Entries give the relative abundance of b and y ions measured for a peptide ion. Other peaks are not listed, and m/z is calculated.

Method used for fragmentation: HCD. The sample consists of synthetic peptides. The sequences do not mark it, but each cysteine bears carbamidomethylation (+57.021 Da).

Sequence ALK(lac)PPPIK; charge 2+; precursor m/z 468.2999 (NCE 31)
147.113:13 (y1)
185.128:16 (b2)
227.655:1 (y4^2)
241.652:1 (b4^2)
260.197:2 (y2)
290.179:1 (b5^2)
338.705:2 (b6^2)
357.250:14 (y3)
376.239:17 (y6^2)
385.245:25 (b3)
432.781:1 (y7^2)
454.302:36 (y4)
482.297:1 (b4)
551.355:100 (y5)
579.350:2 (b5)
751.471:19 (y6)
864.555:1 (y7)

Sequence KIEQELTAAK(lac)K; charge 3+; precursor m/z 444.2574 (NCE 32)
147.113:49 (y1)
242.186:7 (b2)
245.155:13 (y4^2)
250.147:4 (b4^2)
295.679:2 (y5^2)
314.669:1 (b5^2)
347.229:40 (y2)
371.229:16 (b3)
418.266:68 (y3)
421.735:13 (b7^2)
489.303:57 (y4)
492.772:1 (b9^2)
499.287:24 (b4)
590.351:100 (y5)
592.830:1 (b10^2)
628.330:66 (b5)
703.435:8 (y6)
741.414:12 (b6)
842.462:5 (b7)
913.499:1 (b8)

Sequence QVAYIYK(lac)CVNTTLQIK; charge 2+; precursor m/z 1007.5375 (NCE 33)
147.113:31 (y1)
228.134:61 (b2)
260.197:26 (y2)
299.171:100 (b3)
388.255:19 (y3)
462.235:35 (b4)
575.319:18 (b5)
602.387:17 (y5)
817.478:36 (y7)
916.546:23 (y8)

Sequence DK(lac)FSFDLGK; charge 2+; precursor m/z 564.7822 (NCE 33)
147.113:26 (y1)
204.134:36 (y2)
316.150:57 (b2)
317.218:42 (y3)
432.245:16 (y4)
463.219:21 (b3)
579.314:19 (y5)
666.346:60 (y6)
813.414:100 (y7)

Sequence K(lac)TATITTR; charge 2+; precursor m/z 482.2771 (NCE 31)
175.119:18 (y1)
276.167:3 (y2)
302.171:15 (b2)
373.208:10 (b3)
377.214:13 (y3)
490.298:12 (y4)
587.340:1 (b5)
591.346:32 (y5)
662.383:100 (y6)
763.431:43 (y7)

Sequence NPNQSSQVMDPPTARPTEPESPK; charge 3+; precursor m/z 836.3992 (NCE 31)
147.113:4 (y1)
212.103:10 (b2)
244.166:18 (y2)
326.146:4 (b3)
331.198:5 (y3)
454.204:5 (b4)
460.240:2 (y4)
520.772:3 (y9^2)
541.237:5 (b5)
557.293:7 (y5)
703.867:100 (y13^2)
756.327:2 (b7)
826.901:8 (y15^2)
855.396:3 (b8)
876.435:1 (y16^2)
884.436:1 (y8)
975.952:1 (b18^2)
983.981:5 (y18^2)
986.436:1 (b9)
1027.497:9 (y19^2)
1091.526:6 (y20^2)
1101.463:5 (b10)
1212.622:1 (y11)
1309.675:1 (y12)
1406.727:10 (y13)
1751.863:1 (y16)

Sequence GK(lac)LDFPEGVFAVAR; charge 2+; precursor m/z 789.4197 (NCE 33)
175.119:49 (y1)
246.156:20 (y2)
258.145:100 (b2)
371.229:9 (b3)
486.256:4 (b4)
563.330:4 (y5)
633.324:7 (b5)
719.420:9 (y7)
848.462:4 (y8)
945.515:68 (y9)
1092.584:37 (y10)
1207.611:25 (y11)
1233.615:4 (b11)
1320.695:19 (y12)

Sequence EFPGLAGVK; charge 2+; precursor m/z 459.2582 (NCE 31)
147.113:47 (y1)
244.166:6 (y5^2)
246.181:2 (y2)
277.118:8 (b2)
303.203:8 (y3)
321.203:100 (y7^2)
374.240:20 (y4)
394.737:3 (y8^2)
487.324:11 (y5)
544.345:33 (y6)
641.398:66 (y7)
672.335:1 (b7)
788.466:3 (y8)

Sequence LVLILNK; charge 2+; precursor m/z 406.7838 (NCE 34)
147.113:35 (y1)
213.160:62 (b2)
244.166:18 (y4^2)
261.156:100 (y2)
326.244:16 (b3)
374.240:78 (y3)
487.324:31 (y4)
600.408:67 (y5)
699.476:11 (y6)

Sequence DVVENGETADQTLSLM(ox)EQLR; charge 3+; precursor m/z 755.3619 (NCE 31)
175.119:56 (y1)
215.103:100 (b2)
288.203:9 (y2)
314.171:15 (b3)
346.673:14 (y5^2)
403.215:18 (y6^2)
416.262:14 (y3)
443.214:34 (b4)
446.731:7 (y7^2)
503.273:15 (y8^2)
545.304:37 (y4)
614.278:8 (b6)
692.340:18 (y5)
710.859:2 (y12^2)
805.424:21 (y6)
892.456:79 (y7)
915.405:6 (b9)
975.957:1 (y17^2)
1005.540:31 (y8)
1030.432:3 (b10)
1106.587:12 (y9)
1349.673:1 (y11)
1420.710:3 (y12)
1521.758:2 (y13)
1650.800:2 (y14)